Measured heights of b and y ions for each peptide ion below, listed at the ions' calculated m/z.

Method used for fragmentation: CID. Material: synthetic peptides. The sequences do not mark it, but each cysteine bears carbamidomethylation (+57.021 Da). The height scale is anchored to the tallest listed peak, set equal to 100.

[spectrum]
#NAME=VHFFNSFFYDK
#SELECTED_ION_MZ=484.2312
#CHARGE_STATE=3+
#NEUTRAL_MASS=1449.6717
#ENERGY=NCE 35
147.113 1 [y1]; 213.105 1 [y3^2+]; 237.135 2 [b2]; 262.140 2 [y2]; 266.139 1 [b4^2+]
286.639 12 [y4^2+]; 323.161 4 [b5^2+]; 360.174 15 [y5^2+]; 366.677 14 [b6^2+]; 384.203 1 [b3]
403.690 6 [y6^2+]; 425.203 23 [y3]; 440.211 36 [b7^2+]; 460.711 1 [y7^2+]; 513.745 9 [b8^2+]
531.271 2 [b4]; 534.245 1 [y8^2+]; 572.271 100 [y4]; 595.277 1 [b9^2+]; 607.779 2 [y9^2+]
645.314 5 [b5]; 652.790 1 [b10^2+]; 676.309 1 [y10^2+]; 719.340 11 [y5]; 732.346 14 [b6]
806.372 3 [y6]; 879.415 4 [b7]; 920.415 1 [y7]; 1026.483 1 [b8]

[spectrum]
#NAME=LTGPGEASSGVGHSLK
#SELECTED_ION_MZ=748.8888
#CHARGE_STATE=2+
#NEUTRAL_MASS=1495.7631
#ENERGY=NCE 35
215.139 1 [b2]; 260.197 1 [y2]; 272.160 1 [b3]; 347.229 6 [y3]; 369.213 1 [b4]
426.235 1 [b5]; 436.235 1 [y9^2+]; 484.288 4 [y4]; 536.275 1 [y11^2+]; 541.309 15 [y5]
555.277 5 [b6]; 564.786 3 [y12^2+]; 613.312 33 [y13^2+]; 619.294 1 [b14^2+]; 626.314 4 [b7]
640.378 3 [y6]; 641.823 100 [y14^2+]; 675.836 3 [b15^2+]; 692.347 29 [y15^2+]; 697.399 17 [y7]
713.346 3 [b8]; 784.431 11 [y8]; 800.378 2 [b9]; 857.400 1 [b10]; 871.463 25 [y9]
942.500 37 [y10]; 956.468 4 [b11]; 1013.490 2 [b12]; 1071.543 5 [y11]; 1128.564 4 [y12]
1150.549 7 [b13]; 1225.617 3 [y13]; 1237.581 3 [b14]; 1282.639 5 [y14]; 1350.665 4 [b15]
1383.686 1 [y15]

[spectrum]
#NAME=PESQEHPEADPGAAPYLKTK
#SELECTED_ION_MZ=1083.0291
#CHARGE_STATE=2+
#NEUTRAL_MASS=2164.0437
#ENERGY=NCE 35
314.135 1 [b3]; 376.255 1 [y3]; 442.193 1 [b4]; 489.340 1 [y4]; 523.306 1 [y10^2+]
571.236 1 [b5]; 609.257 1 [b11^2+]; 616.338 1 [y12^2+]; 652.403 1 [y5]; 673.286 1 [b13^2+]
708.295 19 [b6]; 749.456 9 [y6]; 757.331 1 [b15^2+]; 797.915 1 [y15^2+]; 805.348 1 [b7]
820.493 3 [y7]; 838.863 1 [b16^2+]; 862.436 1 [y16^2+]; 891.530 1 [y8]; 895.405 2 [b17^2+]
926.465 1 [y17^2+]; 934.390 4 [b8]; 948.551 1 [y9]; 959.453 2 [b18^2+]; 969.981 7 [y18^2+]
1005.427 4 [b9]; 1009.976 4 [b19^2+]; 1045.604 100 [y10]; 1120.454 91 [b10]; 1160.631 3 [y11]
1217.507 1 [b11]; 1231.668 3 [y12]; 1274.528 1 [b12]; 1345.566 3 [b13]; 1360.711 1 [y13]
1416.603 11 [b14]; 1457.763 21 [y14]; 1513.655 1 [b15]; 1594.822 4 [y15]; 1676.719 1 [b16]
1723.865 1 [y16]; 1789.803 1 [b17]; 1851.924 1 [y17]; 1917.898 1 [b18]; 1938.956 1 [y18]

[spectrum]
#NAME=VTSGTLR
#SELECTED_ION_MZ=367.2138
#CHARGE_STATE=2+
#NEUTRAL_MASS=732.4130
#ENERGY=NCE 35
175.119 4 [y1]; 201.123 44 [b2]; 223.640 1 [y4^2+]; 267.156 1 [y5^2+]; 288.155 4 [b3]
288.203 4 [y2]; 317.680 4 [y6^2+]; 345.177 7 [b4]; 389.251 2 [y3]; 446.225 8 [b5]
446.272 8 [y4]; 533.304 100 [y5]; 559.309 1 [b6]; 634.352 10 [y6]

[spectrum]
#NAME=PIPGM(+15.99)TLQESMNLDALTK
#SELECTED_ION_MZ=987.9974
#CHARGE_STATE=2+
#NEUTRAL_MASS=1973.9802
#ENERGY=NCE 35
308.197 1 [b3]; 361.245 1 [y3]; 365.218 1 [b4]; 432.282 2 [y4]; 512.254 1 [b5]
547.309 1 [y5]; 561.279 1 [y10^2+]; 613.301 1 [b6]; 625.308 1 [y11^2+]; 660.393 1 [y6]
726.385 1 [b7]; 732.374 1 [y13^2+]; 774.436 2 [y7]; 834.403 1 [y15^2+]; 854.444 1 [b8]
882.929 100 [y16^2+]; 905.476 1 [y8]; 939.471 2 [y17^2+]; 992.508 1 [y9]; 1070.519 1 [b10]
1121.551 2 [y10]; 1201.559 1 [b11]; 1249.609 2 [y11]; 1315.602 1 [b12]; 1362.693 1 [y12]
1428.686 1 [b13]; 1463.741 1 [y13]; 1543.713 1 [b14]; 1610.776 1 [y14]; 1614.750 1 [b15]
1667.798 1 [y15]; 1727.834 1 [b16]; 1764.851 1 [y16]; 1828.882 1 [b17]

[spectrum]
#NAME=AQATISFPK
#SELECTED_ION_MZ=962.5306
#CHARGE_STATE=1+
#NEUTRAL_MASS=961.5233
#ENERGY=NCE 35
271.140 12 [b3]; 372.188 9 [b4]; 391.234 37 [y3]; 478.266 100 [y4]; 485.272 9 [b5]
572.304 9 [b6]; 591.350 29 [y5]; 692.398 34 [y6]; 719.372 42 [b7]; 763.435 38 [y7]
816.425 6 [b8]; 891.493 4 [y8]

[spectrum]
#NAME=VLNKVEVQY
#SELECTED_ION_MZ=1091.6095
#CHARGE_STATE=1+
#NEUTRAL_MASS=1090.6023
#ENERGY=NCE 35
310.140 1 [y2]; 327.203 1 [b3]; 409.208 1 [y3]; 455.298 9 [b4]; 538.251 2 [y4]
554.366 29 [b5]; 637.319 3 [y5]; 683.409 36 [b6]; 765.414 16 [y6]; 782.477 100 [b7]
879.457 10 [y7]; 910.536 64 [b8]; 992.541 1 [y8]

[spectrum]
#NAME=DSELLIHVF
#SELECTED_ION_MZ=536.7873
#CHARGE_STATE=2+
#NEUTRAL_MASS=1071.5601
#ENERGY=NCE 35
166.086 14 [y1]; 203.066 6 [b2]; 258.152 1 [y4^2+]; 265.155 25 [y2]; 314.694 3 [y5^2+]
332.109 16 [b3]; 371.237 4 [y6^2+]; 402.214 100 [y3]; 404.714 3 [b7^2+]; 435.758 7 [y7^2+]
445.193 40 [b4]; 454.248 12 [b8^2+]; 479.274 1 [y8^2+]; 515.298 96 [y4]; 558.277 57 [b5]
628.382 56 [y5]; 671.361 73 [b6]; 741.466 33 [y6]; 808.420 40 [b7]; 870.508 11 [y7]
907.488 40 [b8]

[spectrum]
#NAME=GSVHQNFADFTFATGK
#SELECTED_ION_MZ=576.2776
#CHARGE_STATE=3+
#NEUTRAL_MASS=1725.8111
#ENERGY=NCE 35
188.613 1 [y4^2+]; 191.098 1 [b4^2+]; 204.134 3 [y2]; 244.129 1 [b3]; 255.127 1 [b5^2+]
262.147 2 [y5^2+]; 305.182 10 [y3]; 312.671 2 [y6^2+]; 376.219 22 [y4]; 381.188 4 [b4]
385.683 24 [b7^2+]; 386.205 32 [y7^2+]; 443.719 10 [y8^2+]; 479.237 85 [y9^2+]; 509.247 3 [b5]
523.287 62 [y5]; 552.249 38 [b10^2+]; 552.772 30 [y10^2+]; 602.773 25 [b11^2+]; 609.793 1 [y11^2+]
623.290 9 [b6]; 624.335 76 [y6]; 673.822 1 [y12^2+]; 676.307 12 [b12^2+]; 711.826 8 [b13^2+]
742.352 3 [y13^2+]; 762.349 15 [b14^2+]; 770.358 15 [b7]; 771.404 52 [y7]; 790.860 2 [b15^2+]
791.886 2 [y14^2+]; 835.402 1 [y15^2+]; 841.395 19 [b8]; 886.430 100 [y8]; 956.422 17 [b9]
957.468 38 [y9]; 1103.490 2 [b10]; 1104.536 2 [y10]; 1204.538 1 [b11]

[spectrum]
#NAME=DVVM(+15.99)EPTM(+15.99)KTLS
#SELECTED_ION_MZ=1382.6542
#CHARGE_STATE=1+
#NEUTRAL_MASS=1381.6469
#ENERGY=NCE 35
448.277 2 [y4]; 461.206 2 [b4]; 590.249 4 [b5]; 595.312 4 [y5]; 687.302 1 [b6]
696.360 1 [y6]; 788.349 4 [b7]; 793.412 67 [y7]; 922.455 8 [y8]; 935.385 24 [b8]
1063.480 16 [b9]; 1069.490 22 [y9]; 1164.527 33 [b10]; 1168.559 14 [y10]; 1267.627 33 [y11]
1277.612 100 [b11]

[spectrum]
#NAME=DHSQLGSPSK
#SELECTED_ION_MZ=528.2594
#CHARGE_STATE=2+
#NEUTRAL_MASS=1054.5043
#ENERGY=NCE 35
234.145 3 [y2]; 238.129 4 [y5^2+]; 253.093 55 [b2]; 331.198 24 [y3]; 340.125 12 [b3]
358.701 3 [y7^2+]; 363.164 5 [b7^2+]; 402.217 1 [y8^2+]; 418.230 23 [y4]; 455.207 2 [b9^2+]
468.184 23 [b4]; 470.746 41 [y9^2+]; 475.251 46 [y5]; 581.268 23 [b5]; 588.335 24 [y6]
638.289 20 [b6]; 716.394 31 [y7]; 725.321 18 [b7]; 803.426 100 [y8]; 822.374 1 [b8]
909.406 5 [b9]; 940.485 3 [y9]

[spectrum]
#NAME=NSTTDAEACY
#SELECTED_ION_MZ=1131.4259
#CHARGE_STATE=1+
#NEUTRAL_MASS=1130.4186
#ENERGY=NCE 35
342.112 8 [y2]; 404.178 4 [b4]; 413.149 9 [y3]; 519.205 14 [b5]; 542.192 10 [y4]
590.242 16 [b6]; 613.229 23 [y5]; 719.284 67 [b7]; 728.256 21 [y6]; 790.321 86 [b8]
829.303 22 [y7]; 930.351 23 [y8]; 950.352 100 [b9]; 1017.383 10 [y9]